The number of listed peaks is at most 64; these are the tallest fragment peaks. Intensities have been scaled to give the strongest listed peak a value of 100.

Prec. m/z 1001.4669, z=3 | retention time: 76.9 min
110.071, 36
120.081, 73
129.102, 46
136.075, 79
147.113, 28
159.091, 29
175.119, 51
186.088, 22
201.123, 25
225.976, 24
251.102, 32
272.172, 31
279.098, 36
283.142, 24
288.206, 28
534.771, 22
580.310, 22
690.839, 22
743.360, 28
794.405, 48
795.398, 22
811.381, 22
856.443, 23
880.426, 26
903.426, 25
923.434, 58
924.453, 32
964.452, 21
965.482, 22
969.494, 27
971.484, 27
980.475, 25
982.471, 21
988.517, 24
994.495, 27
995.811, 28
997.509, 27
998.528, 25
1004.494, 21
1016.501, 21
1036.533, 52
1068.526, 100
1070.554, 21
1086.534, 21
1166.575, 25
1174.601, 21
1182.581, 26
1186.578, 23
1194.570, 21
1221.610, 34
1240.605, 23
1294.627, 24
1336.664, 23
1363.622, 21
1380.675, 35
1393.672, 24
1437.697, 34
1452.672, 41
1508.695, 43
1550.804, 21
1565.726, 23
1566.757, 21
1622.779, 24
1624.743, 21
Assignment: DYLGDFIEHYAQLGPTNPDIVQDEPR - 90%
PTMs: none | Precursor mass error: -10.2 ppm | Explained intensity: 43% | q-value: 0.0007 | Observed mass: 3001.379 Da | Order taken from the database: D1-Y2, L3-Q12, P15-T16, V21-E24
Peak identities: immonium H 110.071, immonium F 120.081, immonium Y 136.075, y1 175.119, a2 251.102, y2 272.172, b2 279.098, y9++ 534.771, y12++ 690.839, y6 743.360, y7 856.443, y8 971.484, prec-NH3+++ 995.811, y18-H2O++ 1016.501, y9 1068.526, y10 1182.581, y12-NH3 1363.622, y12 1380.675, y13 1437.697, b12 1452.672, y14 1550.804, b13 1565.726, b14 1622.779

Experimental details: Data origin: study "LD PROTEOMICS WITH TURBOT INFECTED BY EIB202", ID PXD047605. Organism(s): Scophthalmus maximus. Conditions of this sample: material: liver lipid droplets; time: 48 hours post-injection; treatment: PBS injection (control). Digestion enzyme: trypsin. Acquisition: HCD on Q Exactive HF.